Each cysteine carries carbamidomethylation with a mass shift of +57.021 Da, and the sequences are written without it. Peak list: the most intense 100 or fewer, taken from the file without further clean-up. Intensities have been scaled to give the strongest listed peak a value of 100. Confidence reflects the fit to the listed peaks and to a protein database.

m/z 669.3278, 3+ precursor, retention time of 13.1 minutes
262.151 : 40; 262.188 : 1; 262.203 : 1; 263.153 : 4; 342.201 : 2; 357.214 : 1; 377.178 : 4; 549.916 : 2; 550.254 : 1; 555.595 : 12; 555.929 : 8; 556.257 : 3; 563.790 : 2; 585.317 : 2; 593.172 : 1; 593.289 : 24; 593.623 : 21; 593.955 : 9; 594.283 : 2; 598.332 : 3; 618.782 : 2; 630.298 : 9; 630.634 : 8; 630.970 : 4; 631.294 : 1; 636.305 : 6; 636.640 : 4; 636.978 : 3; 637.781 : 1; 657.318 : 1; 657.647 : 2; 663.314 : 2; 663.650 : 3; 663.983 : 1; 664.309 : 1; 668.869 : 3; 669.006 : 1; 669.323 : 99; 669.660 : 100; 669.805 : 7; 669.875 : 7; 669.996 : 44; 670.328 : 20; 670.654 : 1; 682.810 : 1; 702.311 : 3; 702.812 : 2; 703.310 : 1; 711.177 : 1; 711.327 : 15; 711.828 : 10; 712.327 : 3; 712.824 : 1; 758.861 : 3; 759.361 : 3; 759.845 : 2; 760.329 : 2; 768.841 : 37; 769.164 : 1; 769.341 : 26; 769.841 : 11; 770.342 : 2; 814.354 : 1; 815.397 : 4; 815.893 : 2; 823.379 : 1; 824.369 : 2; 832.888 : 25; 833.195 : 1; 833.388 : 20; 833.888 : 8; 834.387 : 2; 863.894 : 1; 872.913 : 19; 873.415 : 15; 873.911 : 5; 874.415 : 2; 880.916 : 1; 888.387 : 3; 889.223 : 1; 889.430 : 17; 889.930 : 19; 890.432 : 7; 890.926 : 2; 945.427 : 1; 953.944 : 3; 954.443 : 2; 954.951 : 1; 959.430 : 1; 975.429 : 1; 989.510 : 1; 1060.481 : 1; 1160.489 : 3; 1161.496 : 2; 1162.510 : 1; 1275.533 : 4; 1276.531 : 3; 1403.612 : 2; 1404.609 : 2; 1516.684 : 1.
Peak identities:
  669.660 p 3+ isotope
  669.323 p 3+
  669.996 p 3+ 2nd isotope
  262.151 y2
  768.841 y13 2+
  769.341 y13 2+ isotope
  832.888 y14 2+
  593.289 y15 3+
  593.623 y15 3+ isotope
  670.328 p 3+ 3rd isotope
  833.388 y14 2+ isotope
  889.930 y15 2+ isotope
  872.913 b15 2+
  889.430 y15 2+
  873.415 b15 2+ isotope
  711.327 y12 2+
  555.595 y14 3+
  769.841 y13 2+ 2nd isotope
  711.828 y12 2+ isotope
  593.955 y15 3+ 2nd isotope
  833.888 y14 2+ 2nd isotope
  555.929 y14 3+ isotope
  890.432 y15 2+ 2nd isotope
  636.305 y16 3+
  873.911 b15 2+ 2nd isotope
  636.640 y16 3+ isotope
  815.397 b14 2+
  263.153 y2 isotope
  377.178 y3
  636.978 y16 3+ 2nd isotope
  712.327 y12 2+ 2nd isotope
  953.944 y16 2+
  702.311 y12-H2O 2+
  663.650 p-H2O 3+ isotope
  888.387 y7-NH3
  663.314 p-H2O 3+
  770.342 y13 2+ 3rd isotope
  890.926 y15 2+ 3rd isotope
  585.317 b5
  1403.612 y12-H2O
  618.782 y10 2+
  954.443 y16 2+ isotope
  874.415 b15 2+ 3rd isotope
  342.201 b3
  760.329 y6-NH3
  759.845 y13-H2O 2+
  824.369 y14-NH3 2+
  702.812 y12-H2O 2+ isotope
  834.387 y14 2+ 3rd isotope
  815.893 b14 2+ isotope
  1404.609 y12-H2O isotope
  954.951 y16 2+ 2nd isotope
  357.214 internal-IKD
  703.310 y12-H2O 2+ 2nd isotope
  863.894 b15-H2O 2+
  880.916 y15-NH3 2+
  663.983 p-H2O 3+ 2nd isotope
  682.810 y11 2+
  712.824 y12 2+ 3rd isotope
  945.427 y16-NH3 2+
Best hit: VEIKDGQMTVQREDDSR (99%)
Mods: none
Formula: C80H136N26O32S
Monoisotopic mass: 2004.9535 Da
Matched intensity: 88%
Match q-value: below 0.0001

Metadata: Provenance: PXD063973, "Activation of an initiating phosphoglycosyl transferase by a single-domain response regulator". Derived from Myxococcus xanthus DK 1622. Conditions of this sample: strain: DK1622 background; material: cells. The protease used was trypsin. MS2 spectra: HCD, acquired on Orbitrap Exploris 480.